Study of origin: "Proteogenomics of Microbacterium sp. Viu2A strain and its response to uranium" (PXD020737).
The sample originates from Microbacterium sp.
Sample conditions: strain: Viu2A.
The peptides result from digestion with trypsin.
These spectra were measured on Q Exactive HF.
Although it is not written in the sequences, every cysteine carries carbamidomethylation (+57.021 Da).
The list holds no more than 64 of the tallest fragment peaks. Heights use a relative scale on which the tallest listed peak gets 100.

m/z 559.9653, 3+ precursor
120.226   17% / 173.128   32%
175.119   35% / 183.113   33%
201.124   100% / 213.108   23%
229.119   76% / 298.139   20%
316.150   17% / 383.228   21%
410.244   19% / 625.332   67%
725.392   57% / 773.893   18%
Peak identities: 175.119 y1 | 410.244 y6++ | 625.332 y10++ | 725.392 y12++ | 229.119 b2 | 316.150 b3 | 773.893 y13-H2O++ | 298.139 b3-H2O | 201.124 a2
Ranked matches:
1. LDSIEVSDVLRFER | 0.85
2. LDTVEVSDVLRFER | 0.05
Monoisotopic mass: 1676.8733 Da; Share of listed intensity explained: 76%; Cleavages seen: 5 of 13; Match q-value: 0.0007; From protein: F0F1 ATP synthase subunit alpha (atpA, A0ACD4B1R8); Observed mass: 1676.874 Da; Order taken from the database: L1-D2, E5-D8, V9-E13